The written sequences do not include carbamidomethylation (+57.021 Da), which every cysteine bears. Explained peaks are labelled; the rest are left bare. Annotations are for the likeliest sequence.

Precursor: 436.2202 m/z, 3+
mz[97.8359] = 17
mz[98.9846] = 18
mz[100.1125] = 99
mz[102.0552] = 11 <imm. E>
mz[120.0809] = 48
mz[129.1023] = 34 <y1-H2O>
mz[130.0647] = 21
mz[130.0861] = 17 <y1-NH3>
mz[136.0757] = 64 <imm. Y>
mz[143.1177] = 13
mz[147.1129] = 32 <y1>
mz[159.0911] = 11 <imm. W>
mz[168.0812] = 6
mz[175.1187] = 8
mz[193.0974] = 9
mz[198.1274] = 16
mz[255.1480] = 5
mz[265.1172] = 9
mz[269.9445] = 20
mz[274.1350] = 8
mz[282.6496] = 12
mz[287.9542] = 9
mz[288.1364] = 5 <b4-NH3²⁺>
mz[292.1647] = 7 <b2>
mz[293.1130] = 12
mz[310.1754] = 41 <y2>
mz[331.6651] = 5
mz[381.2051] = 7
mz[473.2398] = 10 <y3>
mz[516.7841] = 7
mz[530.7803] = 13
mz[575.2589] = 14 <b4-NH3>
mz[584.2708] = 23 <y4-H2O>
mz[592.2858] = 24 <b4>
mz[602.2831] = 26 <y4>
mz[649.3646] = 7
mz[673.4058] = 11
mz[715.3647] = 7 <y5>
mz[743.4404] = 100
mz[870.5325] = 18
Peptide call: KYNWLEYYK
ID confidence: 99%
PTMs: none
Chemical formula: C65H87N13O16
Theoretical neutral mass: 1305.6394 Da
Precursor mass error: -0.5 ppm
Explained intensity: 40%
Cleavages seen: 6 of 8
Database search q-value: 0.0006
Precursor neutral mass: 1305.639 Da

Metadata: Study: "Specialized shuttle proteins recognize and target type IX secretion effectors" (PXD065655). The sample was obtained from Flavobacterium johnsoniae. Recorded for this sample: strain: CJ1827 (streptomycin-resistant derivative of ATCC 17061); material: cell lysate; medium: Casitone Yeast Extract (CYE); extract: anti-GFP co-immunoprecipitation after DSSO cross-linking. Protease used: trypsin. Instrument: Q Exactive Plus. Fragment m/z values are singly charged equivalents where a charge could be assigned, and as recorded otherwise.